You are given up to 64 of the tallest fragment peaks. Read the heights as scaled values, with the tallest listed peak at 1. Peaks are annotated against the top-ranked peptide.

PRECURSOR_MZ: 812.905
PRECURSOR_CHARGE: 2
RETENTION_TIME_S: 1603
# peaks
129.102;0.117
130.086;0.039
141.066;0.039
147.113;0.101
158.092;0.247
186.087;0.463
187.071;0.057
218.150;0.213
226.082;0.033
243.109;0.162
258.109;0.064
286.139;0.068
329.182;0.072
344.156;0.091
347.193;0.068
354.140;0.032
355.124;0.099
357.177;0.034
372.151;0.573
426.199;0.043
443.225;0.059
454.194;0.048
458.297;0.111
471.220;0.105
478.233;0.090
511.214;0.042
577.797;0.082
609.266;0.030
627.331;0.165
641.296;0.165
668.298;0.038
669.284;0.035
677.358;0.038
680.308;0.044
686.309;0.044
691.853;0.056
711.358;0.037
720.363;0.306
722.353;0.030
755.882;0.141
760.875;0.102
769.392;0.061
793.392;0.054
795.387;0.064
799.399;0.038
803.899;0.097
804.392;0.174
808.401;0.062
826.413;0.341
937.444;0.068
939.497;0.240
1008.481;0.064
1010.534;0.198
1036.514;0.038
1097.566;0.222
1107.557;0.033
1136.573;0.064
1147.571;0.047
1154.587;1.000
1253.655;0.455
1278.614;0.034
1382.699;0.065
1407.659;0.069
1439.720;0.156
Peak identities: 147.11 [y1], 218.15 [y2], 347.19 [y3], 478.23 [y4], 641.30 [y5], 769.39 [y6], 826.41 [y7], 939.50 [y8], 1010.53 [y9], 1097.57 [y10], 1154.59 [y11], 577.80 [y11++], 1253.66 [y12], 627.33 [y12++], 1382.70 [y13], 691.85 [y13++], 1439.72 [y14], 720.36 [y14++], 755.88 [y15++], 186.09 [b2], 243.11 [b3], 372.15 [b4], 471.22 [b5], 686.31 [b8], 799.40 [b9], 1147.57 [b12], 1278.61 [b13], 1407.66 [b14], 129.10 [y1-H2O], 130.09 [y1-NH3], 329.18 [y3-H2O], 808.40 [y7-H2O], 1136.57 [y11-H2O], 711.36 [y14-H2O++], 226.08 [b3-NH3], 354.14 [b4-H2O], 355.12 [b4-NH3], 454.19 [b5-NH3], 511.21 [b6-NH3], 668.30 [b8-H2O], 669.28 [b8-NH3], 158.09 [a2], 344.16 [a4], 443.23 [a5], 803.90 [precursor-H2O++], 804.39 [precursor-NH3++], 187.07 [int GE], 258.11 [int AGE], 286.14 [int GEV], 357.18 [int AGEV]
Top candidate: NAGEVGSALGKYMEAK (0.99)
Modifications: none | Theoretical neutral mass: 1623.7927 Da | Bond coverage: 15 of 15 | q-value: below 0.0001 | Source protein: Tetratricopeptide repeat protein (Amuc_0965, B2UQR2) | Residues: 585-600 | Protein's organism: Akkermansia muciniphila | Observed mass: 1623.795 Da

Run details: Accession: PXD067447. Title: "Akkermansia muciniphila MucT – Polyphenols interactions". The sample was sourced from Akkermansia muciniphila ATCC BAA-835. Sample conditions: strain: MucT (ATCC BAA-835); material: cells; medium: basal medium; treatment: vehicle control; time: 12 h. The digesting enzyme was trypsin. Setup: Orbitrap Exploris 480, HCD.